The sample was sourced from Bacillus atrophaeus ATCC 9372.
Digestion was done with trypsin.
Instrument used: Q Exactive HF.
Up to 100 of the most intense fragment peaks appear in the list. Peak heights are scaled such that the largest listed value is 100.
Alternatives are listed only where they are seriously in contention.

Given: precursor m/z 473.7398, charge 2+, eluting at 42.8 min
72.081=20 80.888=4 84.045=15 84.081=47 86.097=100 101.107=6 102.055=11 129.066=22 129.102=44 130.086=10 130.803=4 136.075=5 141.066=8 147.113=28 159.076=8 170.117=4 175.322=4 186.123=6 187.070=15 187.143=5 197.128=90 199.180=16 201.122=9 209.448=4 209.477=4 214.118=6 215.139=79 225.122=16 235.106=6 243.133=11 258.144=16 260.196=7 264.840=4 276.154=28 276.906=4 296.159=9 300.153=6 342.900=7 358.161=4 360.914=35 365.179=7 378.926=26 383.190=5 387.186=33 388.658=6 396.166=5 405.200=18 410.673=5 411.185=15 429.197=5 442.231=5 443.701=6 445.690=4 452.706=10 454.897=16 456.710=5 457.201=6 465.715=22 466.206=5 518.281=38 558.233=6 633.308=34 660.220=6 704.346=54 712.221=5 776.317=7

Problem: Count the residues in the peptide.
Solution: The peptide is 8 residues long.

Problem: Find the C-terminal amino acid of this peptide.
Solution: K (lysine).

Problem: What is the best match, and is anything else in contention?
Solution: EIADIEEK
Reliability: 99%

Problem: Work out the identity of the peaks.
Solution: 86.10 -> imm. L/I, 215.14 -> a2, 704.35 -> y6, 84.08 -> imm. K-NH3, 129.10 -> y1-H2O, 518.28 -> y4, 633.31 -> y5, 387.19 -> y3-H2O, 147.11 -> y1, 276.15 -> y2, 405.20 -> y3, 225.12 -> b2-H2O, 258.14 -> y2-H2O, 187.07 -> int AD, 84.05 -> imm. E-H2O, 411.19 -> b4-H2O, 102.06 -> a1, 243.13 -> b2, 130.09 -> y1-NH3, 296.16 -> b3-H2O, 159.08 -> int AD-CO, 101.11 -> imm. K, 300.15 -> int IAD, 429.20 -> b4, 358.16 -> int DIE

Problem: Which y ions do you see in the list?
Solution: y1, y2, y3, y4, y5 and y6.